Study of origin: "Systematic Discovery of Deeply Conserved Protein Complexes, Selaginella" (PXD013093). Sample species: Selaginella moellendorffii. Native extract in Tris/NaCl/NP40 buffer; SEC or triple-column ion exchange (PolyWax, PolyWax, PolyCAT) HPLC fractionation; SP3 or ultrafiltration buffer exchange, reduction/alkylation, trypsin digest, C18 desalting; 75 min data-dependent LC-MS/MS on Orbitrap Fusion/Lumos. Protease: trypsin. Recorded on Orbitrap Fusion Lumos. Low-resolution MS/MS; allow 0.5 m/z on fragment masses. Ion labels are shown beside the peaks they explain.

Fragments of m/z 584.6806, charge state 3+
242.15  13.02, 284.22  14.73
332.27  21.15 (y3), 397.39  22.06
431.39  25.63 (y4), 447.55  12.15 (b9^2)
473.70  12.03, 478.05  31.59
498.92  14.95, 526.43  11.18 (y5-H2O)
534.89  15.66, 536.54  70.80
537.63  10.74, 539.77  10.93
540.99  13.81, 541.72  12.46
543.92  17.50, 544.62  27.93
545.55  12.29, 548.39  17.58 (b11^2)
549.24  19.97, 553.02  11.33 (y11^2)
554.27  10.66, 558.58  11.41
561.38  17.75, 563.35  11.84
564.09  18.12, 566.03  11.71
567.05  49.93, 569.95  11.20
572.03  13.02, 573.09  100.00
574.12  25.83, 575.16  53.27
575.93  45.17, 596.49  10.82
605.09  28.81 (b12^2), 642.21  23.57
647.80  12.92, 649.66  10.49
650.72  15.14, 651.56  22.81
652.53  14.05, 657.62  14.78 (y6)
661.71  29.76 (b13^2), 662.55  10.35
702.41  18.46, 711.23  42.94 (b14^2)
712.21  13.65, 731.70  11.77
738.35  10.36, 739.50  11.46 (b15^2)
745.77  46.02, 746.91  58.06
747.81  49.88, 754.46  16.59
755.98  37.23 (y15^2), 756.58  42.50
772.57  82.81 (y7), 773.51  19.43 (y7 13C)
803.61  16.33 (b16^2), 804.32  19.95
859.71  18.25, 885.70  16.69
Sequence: LKPIPVGTSSDLLVGQK
Probability: 99%
Alternatives: none
Calculated mass: 1751.0193 Da
Mass error: +0.4 ppm
Bond coverage: 10 of 16
Measured neutral mass: 1751.020 Da
Residues the ladder does not order: L1-K2, P3-V6, G7-S9